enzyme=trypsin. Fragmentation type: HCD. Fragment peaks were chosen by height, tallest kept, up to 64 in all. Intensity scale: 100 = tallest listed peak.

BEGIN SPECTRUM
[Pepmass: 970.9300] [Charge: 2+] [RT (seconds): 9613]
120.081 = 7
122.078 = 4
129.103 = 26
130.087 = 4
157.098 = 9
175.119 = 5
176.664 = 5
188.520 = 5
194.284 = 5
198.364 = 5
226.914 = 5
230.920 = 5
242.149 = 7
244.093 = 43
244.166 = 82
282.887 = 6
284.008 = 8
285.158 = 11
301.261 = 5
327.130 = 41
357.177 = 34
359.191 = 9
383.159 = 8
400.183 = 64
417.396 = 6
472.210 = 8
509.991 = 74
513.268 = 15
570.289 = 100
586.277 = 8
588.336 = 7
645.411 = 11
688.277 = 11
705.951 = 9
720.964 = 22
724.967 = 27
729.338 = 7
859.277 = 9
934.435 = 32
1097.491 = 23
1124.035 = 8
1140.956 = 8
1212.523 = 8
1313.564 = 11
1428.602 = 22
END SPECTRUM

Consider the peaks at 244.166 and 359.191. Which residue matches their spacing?
Spacing 115.025 -> aspartate (D), residue mass 115.027.

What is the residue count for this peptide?
A total of 17 residues.

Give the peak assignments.
y2 +PK (244.17) | y3 +D (359.19) | y5 +PN (570.29) | y9 (934.44) | y10 +Y (1097.49) | y11 +D (1212.52) | y12 +T (1313.56) | y13 +D (1428.60) | b1 +(carb)-L (157.10) | b2 +Q (285.16) | b3 +D (400.18) | b4 +L (513.27) | b6 +DT (729.34) | y1-NH3 (130.09) | b3-NH3 (383.16) | a1 (129.10) | internal QD (244.09) | internal PND (327.13) | internal QDL (357.18)

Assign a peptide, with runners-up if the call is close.
  (carb)-LQDLDTDYGSGYPNDPK	high, 99%

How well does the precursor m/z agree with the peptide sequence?
Calculation gives m/z 970.9291, hence an error of +1.0 ppm.

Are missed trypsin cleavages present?
No.